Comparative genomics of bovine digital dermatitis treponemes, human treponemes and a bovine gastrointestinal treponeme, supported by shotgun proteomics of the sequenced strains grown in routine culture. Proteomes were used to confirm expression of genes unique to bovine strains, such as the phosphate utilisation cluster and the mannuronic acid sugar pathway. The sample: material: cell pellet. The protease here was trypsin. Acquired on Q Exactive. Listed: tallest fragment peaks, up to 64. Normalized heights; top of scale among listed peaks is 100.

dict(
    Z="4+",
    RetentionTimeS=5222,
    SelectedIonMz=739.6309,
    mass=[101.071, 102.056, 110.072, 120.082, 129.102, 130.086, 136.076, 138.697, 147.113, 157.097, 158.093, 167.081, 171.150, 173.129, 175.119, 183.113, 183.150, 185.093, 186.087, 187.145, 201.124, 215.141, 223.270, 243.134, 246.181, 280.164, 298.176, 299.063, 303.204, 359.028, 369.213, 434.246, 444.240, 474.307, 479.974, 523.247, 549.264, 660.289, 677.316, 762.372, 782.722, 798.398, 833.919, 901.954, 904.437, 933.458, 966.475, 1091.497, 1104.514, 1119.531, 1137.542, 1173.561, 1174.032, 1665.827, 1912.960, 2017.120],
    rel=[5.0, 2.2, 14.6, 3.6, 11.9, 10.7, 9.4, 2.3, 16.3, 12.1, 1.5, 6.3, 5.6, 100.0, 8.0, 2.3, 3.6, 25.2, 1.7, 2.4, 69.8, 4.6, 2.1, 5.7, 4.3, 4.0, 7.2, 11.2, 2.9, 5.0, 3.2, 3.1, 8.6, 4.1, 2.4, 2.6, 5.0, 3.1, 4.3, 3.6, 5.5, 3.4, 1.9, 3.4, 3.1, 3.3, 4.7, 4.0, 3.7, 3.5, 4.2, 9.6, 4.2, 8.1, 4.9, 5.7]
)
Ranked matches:
1) TVLPSIANLDEHAASEVFRAEAEAMGVK (90%)
Modified residues: none
Precursor error: +4.6 ppm
Cleavages seen: 10 of 27
Precursor neutral mass: 2954.494 Da
Fragment ions:
- 102.056: immonium E
- 110.072: immonium H
- 120.082: immonium F
- 129.102: y(1)-H2O
- 130.086: y(1)-NH3
- 147.113: y(1)
- 157.097: internal-GV
- 158.093: internal-AN-CO
- 167.081: internal-PS-H2O
- 173.129: a(2)
- 183.113: b(2)-H2O
- 185.093: internal-PS
- 186.087: internal-AN
- 201.124: b(2)
- 246.181: y(2)
- 280.164: internal-LPS-H2O
- 298.176: internal-LPS
- 303.204: y(3)
- 369.213: internal-PSIA
- 434.246: y(4)
- 762.372: y(14)++
- 901.954: y(17)++
- 966.475: y(18)++
- 1137.542: y(21)++
- 1665.827: y(16)